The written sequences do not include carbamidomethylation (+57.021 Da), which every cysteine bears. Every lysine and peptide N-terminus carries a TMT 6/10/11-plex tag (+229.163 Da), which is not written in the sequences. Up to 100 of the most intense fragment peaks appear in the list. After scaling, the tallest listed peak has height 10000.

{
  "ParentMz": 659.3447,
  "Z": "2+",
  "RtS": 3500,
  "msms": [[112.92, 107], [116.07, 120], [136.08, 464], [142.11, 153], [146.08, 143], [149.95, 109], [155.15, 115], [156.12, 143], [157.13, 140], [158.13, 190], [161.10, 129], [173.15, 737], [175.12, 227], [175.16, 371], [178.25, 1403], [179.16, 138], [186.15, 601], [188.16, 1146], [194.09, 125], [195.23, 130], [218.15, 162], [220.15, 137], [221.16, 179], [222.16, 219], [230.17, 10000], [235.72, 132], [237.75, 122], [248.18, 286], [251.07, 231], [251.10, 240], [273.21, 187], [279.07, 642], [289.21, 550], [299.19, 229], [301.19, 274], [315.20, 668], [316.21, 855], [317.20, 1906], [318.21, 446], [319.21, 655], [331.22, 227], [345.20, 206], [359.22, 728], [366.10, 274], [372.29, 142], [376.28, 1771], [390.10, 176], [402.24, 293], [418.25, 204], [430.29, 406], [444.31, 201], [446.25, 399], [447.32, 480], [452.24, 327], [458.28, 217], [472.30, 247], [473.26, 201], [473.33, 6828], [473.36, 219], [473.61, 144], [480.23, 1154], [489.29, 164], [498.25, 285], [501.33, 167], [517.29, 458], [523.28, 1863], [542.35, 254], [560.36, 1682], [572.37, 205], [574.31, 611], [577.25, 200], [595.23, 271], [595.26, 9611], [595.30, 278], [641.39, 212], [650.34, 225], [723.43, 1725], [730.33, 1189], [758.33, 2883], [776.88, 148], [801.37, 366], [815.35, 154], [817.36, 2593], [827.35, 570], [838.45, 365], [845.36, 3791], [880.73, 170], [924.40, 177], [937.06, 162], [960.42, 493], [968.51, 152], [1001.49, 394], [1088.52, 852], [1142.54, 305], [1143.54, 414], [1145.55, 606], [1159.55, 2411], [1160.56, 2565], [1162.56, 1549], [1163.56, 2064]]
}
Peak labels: intact tag 230.17; b3 595.26; y2 473.33; b5 845.36; b4 758.33; a5 817.36; b1 317.20; y1 376.28; y4 723.43; y3 560.36; a4 730.33; b2 480.23; internal M[Dioxidation]D 279.07; b5-H2O 827.35; a1 289.21; imm. Y 136.08; y6 1001.49; y5 838.45; a2 452.24; y3-H2O 542.35; internal YS 251.10; internal M[Dioxidation]D-CO 251.07; precursor-H2O++ 650.34; b3-H2O 577.25; b6-H2O 924.40
Matches:
1. SM[Dioxidation]DYSPK [90%]
PTMs: dioxidation on M2
Calculated monoisotopic mass: 1316.6688 Da
Mass error: +4.6 ppm
Share of listed intensity explained: 61%
Bond coverage: 6 of 6
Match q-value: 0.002
From protein: Extracellular ligand-binding receptor (Dhaf_4926, B8G0I4)
Position in protein: 257-263
Residues whose order the peaks leave open: none

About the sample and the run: Biological source: Desulfitobacterium hafniense DCB-2. Sample conditions: strain: DCB-2; material: cells; extract: OFF-Gel peptide fraction; fraction: 07. Enzyme used for proteolysis: trypsin. Fragmentation: HCD; instrument: Orbitrap Fusion Lumos.